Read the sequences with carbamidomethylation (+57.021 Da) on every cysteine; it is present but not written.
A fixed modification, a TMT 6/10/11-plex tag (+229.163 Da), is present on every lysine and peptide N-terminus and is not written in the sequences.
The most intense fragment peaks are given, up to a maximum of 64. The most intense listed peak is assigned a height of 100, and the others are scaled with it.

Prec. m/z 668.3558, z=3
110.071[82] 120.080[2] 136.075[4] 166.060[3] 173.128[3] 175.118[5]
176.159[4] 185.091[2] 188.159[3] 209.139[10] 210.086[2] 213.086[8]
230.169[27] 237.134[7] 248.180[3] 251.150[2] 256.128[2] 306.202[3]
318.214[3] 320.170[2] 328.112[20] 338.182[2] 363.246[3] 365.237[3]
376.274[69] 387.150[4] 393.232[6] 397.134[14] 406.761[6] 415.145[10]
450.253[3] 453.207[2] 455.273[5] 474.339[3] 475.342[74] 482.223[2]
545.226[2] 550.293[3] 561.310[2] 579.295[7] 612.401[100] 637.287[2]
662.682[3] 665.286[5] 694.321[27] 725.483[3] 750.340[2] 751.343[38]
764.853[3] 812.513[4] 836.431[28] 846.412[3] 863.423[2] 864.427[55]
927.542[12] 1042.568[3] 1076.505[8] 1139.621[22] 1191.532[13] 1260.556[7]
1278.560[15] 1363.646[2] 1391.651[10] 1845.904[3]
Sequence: YGEDGLPDDSIHVK - almost certain, 99%
Molecular formula: C83[13C]8H141N19[15N]2O29
Calculated mass: 2002.0413 Da
Precursor mass error: +2.1 ppm
Matched intensity: 91%
Bonds covered: 13 of 13
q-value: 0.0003
Protein match: glutamate synthase (NADH) (NEMVEDRAFT_v1g168875, A7SC78)
Position in protein: 1024-1037
Observed mass: 2002.046 Da
Order taken from the database: none
Fragment assignments:
110.071 → Imm-H
136.075 → Imm-Y
185.091 → int(PD-CO)
209.139 → int(HV-CO)
213.086 → int(PD)
230.169 → intact tag
237.134 → int(HV)
251.150 → int(IH)
320.170 → int(SIH-H2O)
328.112 → int(PDD)
338.182 → int(SIH)
363.246 → y4^2
365.237 → a1
376.274 → y1
393.232 → b1
406.761 → y5^2
415.145 → int(PDDS)
450.253 → b2
453.207 → int(DSIH)
455.273 → y6-H2O^2
475.342 → y2
561.310 → y8-H2O^2
579.295 → b3
612.401 → y3
662.682 → precursor-NH3^3
665.286 → int(PDDSIH)
694.321 → b4
725.483 → y4
751.343 → b5
764.853 → b12^2
812.513 → y5
836.431 → a6
846.412 → b6-H2O
864.427 → b6
927.542 → y6
1042.568 → y7
1076.505 → b8
1139.621 → y8
1191.532 → b9
1260.556 → b10-H2O
1278.560 → b10
1363.646 → a11
1391.651 → b11

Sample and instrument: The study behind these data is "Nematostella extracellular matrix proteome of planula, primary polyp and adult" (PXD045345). Organism: Nematostella vectensis. Sample conditions: material: decellularized mesoglea (extracellular matrix). Protein cleavage by trypsin. Analysis was carried out on Q Exactive.